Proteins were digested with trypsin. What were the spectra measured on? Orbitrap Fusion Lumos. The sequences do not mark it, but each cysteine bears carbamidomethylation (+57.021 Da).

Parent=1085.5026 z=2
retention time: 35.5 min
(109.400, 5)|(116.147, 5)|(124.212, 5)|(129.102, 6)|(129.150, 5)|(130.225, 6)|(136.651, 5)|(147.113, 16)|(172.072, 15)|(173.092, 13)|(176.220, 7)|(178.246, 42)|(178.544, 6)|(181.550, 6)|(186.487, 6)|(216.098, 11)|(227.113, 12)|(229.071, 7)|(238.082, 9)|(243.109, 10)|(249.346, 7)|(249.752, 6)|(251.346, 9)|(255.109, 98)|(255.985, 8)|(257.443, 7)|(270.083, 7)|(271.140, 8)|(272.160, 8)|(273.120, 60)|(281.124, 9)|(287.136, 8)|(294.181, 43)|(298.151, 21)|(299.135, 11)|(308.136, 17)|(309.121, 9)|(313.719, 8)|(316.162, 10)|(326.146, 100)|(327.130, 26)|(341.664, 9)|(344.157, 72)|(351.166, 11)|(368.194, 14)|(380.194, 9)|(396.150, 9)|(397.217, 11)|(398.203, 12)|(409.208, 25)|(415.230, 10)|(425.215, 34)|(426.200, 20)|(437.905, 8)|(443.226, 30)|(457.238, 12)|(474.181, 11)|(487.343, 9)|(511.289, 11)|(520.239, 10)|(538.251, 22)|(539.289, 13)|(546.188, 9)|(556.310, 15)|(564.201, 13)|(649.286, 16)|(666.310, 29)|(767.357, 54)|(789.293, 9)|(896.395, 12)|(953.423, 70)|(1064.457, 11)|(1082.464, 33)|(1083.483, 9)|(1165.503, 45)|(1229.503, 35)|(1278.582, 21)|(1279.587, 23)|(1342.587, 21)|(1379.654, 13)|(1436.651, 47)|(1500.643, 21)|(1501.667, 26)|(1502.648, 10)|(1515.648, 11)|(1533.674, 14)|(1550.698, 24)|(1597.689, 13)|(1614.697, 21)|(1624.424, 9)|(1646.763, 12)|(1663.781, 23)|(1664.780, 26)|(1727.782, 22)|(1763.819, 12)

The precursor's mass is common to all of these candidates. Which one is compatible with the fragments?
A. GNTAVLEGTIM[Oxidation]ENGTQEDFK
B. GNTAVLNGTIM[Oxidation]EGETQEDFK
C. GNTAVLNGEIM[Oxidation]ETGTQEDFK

B, GNTAVLNGTIM[Oxidation]EGETQEDFK. Ion types: b and y; matched: 13 for A, 19 for B and 14 for C.

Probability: 99%
Fragment ions:
y1	147.11
y2	294.18
y3	409.21
y4	538.25
y5	666.31
y6	767.36
y7	896.40
y8	953.42
y9	1082.46
y10	1229.50
y11	1342.59
y13	1500.64
y14	1614.70
y15	1727.78
b2	172.07
b3	273.12
b4	344.16
b5	443.23
b6	556.31
y1-H2O	129.10
y4-H2O	520.24
y5-NH3	649.29
y9-H2O	1064.46
y10-CH4SO	1165.50
y11-CH4SO	1278.58
y13-CH4SO	1436.65
y14-CH4SO	1550.70
y15-CH4SO	1663.78
b3-H2O	255.11
b4-H2O	326.15
b4-NH3	327.13
b5-H2O	425.22
b5-NH3	426.20
a4	316.16
a5	415.23
internal TA	173.09
internal NT	216.10
internal TAV	272.16
internal NTA	287.14
internal TQED	474.18
y11-CH4SO 13C	1279.59
y15-CH4SO 13C	1664.78